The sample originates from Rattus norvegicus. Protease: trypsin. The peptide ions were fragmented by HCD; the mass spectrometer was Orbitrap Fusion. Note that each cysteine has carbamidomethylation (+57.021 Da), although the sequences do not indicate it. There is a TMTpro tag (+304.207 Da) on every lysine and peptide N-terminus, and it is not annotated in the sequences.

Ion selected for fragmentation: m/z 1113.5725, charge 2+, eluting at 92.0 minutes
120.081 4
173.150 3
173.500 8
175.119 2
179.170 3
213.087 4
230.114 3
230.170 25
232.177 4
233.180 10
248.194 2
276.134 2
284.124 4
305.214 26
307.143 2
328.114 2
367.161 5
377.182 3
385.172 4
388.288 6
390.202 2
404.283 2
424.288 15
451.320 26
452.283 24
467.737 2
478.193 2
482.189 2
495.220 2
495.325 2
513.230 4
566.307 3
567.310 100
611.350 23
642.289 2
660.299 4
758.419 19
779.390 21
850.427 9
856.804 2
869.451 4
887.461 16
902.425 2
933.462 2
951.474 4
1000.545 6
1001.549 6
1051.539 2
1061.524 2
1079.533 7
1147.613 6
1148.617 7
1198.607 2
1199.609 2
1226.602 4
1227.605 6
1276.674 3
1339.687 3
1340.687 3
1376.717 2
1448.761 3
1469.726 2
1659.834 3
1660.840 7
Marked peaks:
b2	567.310
tag ion	305.214
y1	451.320
b1	452.283
y2	611.350
b4	779.390
y3	758.419
y4	887.461
a1	424.288
b5	850.427
b7	1079.533
y6 M+1	1148.617
b8 M+1	1227.605
y5 M+1	1001.549
y6	1147.613
y5	1000.545
b6	951.474
internal-DP	213.087
internal-PDAT	385.172
b8	1226.602
internal-PDATQF	660.299
y4-H2O	869.451
internal-PDA	284.124
imm F	120.081
internal-PDATQ	513.230
internal-TQ	230.114
b9 M+1	1340.687
internal-TQF	377.182
b9	1339.687
y11	1659.834
internal-DPD	328.114
y8	1376.717
b7-H2O	1061.524
b6-H2O	933.462
a8 M+1	1199.609
a8	1198.607
internal-QF	276.134
a7	1051.539
internal-FIE	390.202
Interpretation: FDPDATQFIEFCK
Probability: 0.99
Monoisotopic mass: 2225.1324 Da
Bond coverage: 11 of 12
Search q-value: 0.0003
Observed mass: 2225.130 Da
Order taken from the database: P3-D4